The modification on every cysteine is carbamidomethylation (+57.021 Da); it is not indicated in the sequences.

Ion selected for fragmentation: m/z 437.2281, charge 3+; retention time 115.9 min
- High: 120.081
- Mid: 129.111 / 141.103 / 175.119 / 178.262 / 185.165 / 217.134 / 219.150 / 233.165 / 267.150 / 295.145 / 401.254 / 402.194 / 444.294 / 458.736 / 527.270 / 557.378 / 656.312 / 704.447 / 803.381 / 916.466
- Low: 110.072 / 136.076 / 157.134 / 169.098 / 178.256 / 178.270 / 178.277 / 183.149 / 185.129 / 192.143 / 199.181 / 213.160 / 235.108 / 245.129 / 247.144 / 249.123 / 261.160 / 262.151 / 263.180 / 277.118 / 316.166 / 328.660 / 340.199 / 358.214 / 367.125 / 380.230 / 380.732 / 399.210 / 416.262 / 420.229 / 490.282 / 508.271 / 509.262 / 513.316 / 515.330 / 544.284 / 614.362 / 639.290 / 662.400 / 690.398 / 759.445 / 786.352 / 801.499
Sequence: FFVLFEQHSR
Est. probability: 99%
Modifications: none
Monoisotopic mass: 1308.6615 Da
Matched intensity: 62%
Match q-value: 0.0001
Taxon: Rhizobium etli
Observed mass: 1308.662 Da
Order not fixed by the main ion series: none
Fragment matches: y1 175.119, y2 262.151, y3 399.210, y4 527.270, y5 656.312, y5^2 328.660, y6 803.381, y6^2 402.194, y7 916.466, y7^2 458.736, y8^2 508.271, b2 295.145, y4-18 509.262, y5-17 639.290, y6-17 786.352, a2 267.150, int VL-28 185.165, int VL 213.160, int FV-28 219.150, int LF-28 233.165, int FV 247.144, int FE-28 249.123, int LF 261.160, int FE 277.118, imm H 110.072, imm F 120.081

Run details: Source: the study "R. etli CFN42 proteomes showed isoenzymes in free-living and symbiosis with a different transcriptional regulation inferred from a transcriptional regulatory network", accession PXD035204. This one is from Rhizobium etli CFN 42. Conditions of this sample: strain: CFN42; material: free-living cells; setting: free-living culture; time: 6 h growth; medium: minimal medium with ammonium chloride and succinate. Digestion protease: trypsin. Note that the data were acquired on LTQ with HCD fragmentation.